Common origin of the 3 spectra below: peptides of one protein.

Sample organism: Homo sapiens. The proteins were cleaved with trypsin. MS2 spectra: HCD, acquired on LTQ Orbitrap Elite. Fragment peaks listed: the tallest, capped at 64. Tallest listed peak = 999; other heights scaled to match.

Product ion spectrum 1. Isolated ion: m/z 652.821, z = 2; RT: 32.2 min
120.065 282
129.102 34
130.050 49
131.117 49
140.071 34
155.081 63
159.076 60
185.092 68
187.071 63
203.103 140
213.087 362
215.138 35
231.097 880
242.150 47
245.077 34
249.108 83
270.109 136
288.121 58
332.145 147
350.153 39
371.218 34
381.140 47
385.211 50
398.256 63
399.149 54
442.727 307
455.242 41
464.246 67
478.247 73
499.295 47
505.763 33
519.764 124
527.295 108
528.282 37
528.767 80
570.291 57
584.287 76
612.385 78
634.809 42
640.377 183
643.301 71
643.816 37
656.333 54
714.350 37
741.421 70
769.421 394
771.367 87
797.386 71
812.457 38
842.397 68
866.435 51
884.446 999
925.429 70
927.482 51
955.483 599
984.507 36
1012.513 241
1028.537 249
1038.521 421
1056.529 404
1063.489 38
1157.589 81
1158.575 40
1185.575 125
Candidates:
1. LQRELEDATET [99%]
Assignments: y1 120.065, y2 249.108, y3 350.153, y9 1063.489, b2 242.150, b4 527.295, b5 640.377, b6 769.421, b6^2 385.211, b7 884.446, b7^2 442.727, b8 955.483, b8^2 478.247, b9 1056.529, b9^2 528.767, b10 1185.575, y2-H2O 231.097, y3-H2O 332.145, b7-H2O 866.435, b9-H2O 1038.521, b9-H2O^2 519.764, b10-H2O^2 584.287, a4 499.295, a5 612.385, a6 741.421, a8 927.482, a9 1028.537, precursor-H2O^2 643.816, internal DA-CO 159.076, internal DA 187.071, internal ED 245.077, internal DAT-H2O 270.109, internal DAT 288.121

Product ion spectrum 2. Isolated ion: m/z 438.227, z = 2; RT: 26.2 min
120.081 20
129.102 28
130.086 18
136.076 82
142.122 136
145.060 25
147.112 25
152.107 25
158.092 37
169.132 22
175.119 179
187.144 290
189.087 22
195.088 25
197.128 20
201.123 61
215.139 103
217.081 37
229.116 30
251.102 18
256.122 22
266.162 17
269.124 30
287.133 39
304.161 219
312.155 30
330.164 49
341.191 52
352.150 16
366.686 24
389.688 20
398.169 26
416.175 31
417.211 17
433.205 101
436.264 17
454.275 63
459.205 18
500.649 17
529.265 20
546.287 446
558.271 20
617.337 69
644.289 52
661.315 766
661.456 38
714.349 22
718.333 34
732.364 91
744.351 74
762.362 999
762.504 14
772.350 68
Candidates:
1. ITDLEER [99%]
Assignments: y1 175.119, y2 304.161, y3 433.205, y4 546.287, y5 661.315, y6 762.362, b2 215.139, b3 330.164, y1-NH3 158.092, y2-NH3 287.133, y3-NH3 416.175, y4-NH3 529.265, y5-NH3 644.289, y6-H2O 744.351, b2-H2O 197.128, b3-H2O 312.155, a2 187.144, internal TD-CO 189.087, internal DL-CO 201.123, internal TD 217.081, internal DL 229.116, internal TDLE 459.205

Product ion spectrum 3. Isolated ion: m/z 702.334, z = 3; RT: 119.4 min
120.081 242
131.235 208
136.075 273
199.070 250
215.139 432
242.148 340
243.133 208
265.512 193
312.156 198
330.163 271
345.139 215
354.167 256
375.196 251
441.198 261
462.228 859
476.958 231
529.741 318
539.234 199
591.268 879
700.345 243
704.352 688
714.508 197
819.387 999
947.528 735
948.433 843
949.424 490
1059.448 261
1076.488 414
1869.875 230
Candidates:
1. ELESQISELQEDLESERA [99%]
Assignments: y3 375.196, y4 462.228, y5 591.268, y6 704.352, y7 819.387, y8 948.433, y9 1076.488, b2 243.133, b6 700.345, y9-NH3 1059.448, y9-H2O^2 529.741, b3-H2O 354.167, b4-H2O 441.198, a2 215.139, internal QI 242.148, internal LES-H2O 312.156, internal LES 330.163, internal ESQ 345.139

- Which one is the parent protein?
  Myosin-9 (MYH9, P35579).